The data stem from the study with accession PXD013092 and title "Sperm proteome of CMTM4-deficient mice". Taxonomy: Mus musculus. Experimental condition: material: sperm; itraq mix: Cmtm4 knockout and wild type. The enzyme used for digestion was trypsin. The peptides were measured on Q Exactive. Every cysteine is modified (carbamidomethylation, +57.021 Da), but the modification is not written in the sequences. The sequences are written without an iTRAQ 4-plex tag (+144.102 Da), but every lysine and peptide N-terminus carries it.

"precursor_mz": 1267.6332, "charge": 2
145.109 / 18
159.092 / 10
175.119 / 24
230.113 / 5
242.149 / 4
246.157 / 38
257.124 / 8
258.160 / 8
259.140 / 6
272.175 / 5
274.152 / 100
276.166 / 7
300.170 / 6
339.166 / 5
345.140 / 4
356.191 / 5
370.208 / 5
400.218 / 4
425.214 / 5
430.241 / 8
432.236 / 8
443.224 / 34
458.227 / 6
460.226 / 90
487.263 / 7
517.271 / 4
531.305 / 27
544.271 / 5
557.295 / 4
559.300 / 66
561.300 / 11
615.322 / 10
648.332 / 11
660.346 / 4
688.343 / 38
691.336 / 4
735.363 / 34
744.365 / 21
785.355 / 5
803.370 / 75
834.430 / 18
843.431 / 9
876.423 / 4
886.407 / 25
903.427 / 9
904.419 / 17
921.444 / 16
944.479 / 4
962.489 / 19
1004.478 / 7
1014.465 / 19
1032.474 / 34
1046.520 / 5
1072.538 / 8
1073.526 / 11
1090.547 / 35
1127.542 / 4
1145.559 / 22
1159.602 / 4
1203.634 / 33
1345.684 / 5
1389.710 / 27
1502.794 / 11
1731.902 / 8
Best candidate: EWVEDTQLWIQQVSSTPSTR (confidence 0.99)
Elemental formula: C109[13C]3H172N29[15N]O37; Protein match: Axonemal dynein light intermediate polypeptide 1 (Dnali1, Q8BVN8); Residues: 77-96; Observed mass: 2533.252 Da
Identified fragments: 175.119 y1; 276.166 y2; 561.300 y5; 648.332 y6; 735.363 y7; 834.430 y8; 962.489 y9; 1090.547 y10; 1203.634 y11; 1389.710 y12; 1502.794 y13; 1731.902 y15; 274.152 b1; 460.226 b2; 559.300 b3; 688.343 b4; 803.370 b5; 904.419 b6; 1032.474 b7; 1145.559 b8; 259.140 y2-NH3; 443.224 y4-NH3; 544.271 y5-NH3; 944.479 y9-H2O; 1072.538 y10-H2O; 1073.526 y10-NH3; 785.355 b5-H2O; 886.407 b6-H2O; 1014.465 b7-H2O; 1127.542 b8-H2O; 246.157 a1; 432.236 a2; 531.305 a3; 660.346 a4; 876.423 a6; 1004.478 a7; 230.113 TQ internal; 242.149 QL internal; 257.124 QQ internal; 272.175 LW-CO internal; 300.170 LW internal; 345.140 DTQ internal; 356.191 QQV internal; 370.208 IQQ internal; 458.227 DTQL internal; 159.092 imm W; 145.109 whole tag